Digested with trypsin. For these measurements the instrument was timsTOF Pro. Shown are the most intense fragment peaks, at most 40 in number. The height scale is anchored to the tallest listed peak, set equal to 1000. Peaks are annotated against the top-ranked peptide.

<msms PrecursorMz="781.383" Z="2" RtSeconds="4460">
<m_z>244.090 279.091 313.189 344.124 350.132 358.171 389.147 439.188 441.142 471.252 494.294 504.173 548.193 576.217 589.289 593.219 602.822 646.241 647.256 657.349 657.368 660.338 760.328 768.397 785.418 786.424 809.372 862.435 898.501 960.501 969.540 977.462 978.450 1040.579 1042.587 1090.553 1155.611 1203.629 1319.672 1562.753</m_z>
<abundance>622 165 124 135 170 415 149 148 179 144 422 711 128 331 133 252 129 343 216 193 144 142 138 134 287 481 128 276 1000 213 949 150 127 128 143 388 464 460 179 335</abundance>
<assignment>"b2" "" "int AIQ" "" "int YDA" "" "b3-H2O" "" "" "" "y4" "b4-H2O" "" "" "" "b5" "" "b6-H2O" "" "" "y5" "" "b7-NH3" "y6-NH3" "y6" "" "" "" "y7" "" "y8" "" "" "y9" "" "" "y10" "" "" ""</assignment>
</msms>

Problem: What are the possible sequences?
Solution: ENYDAAIQYFISK 99%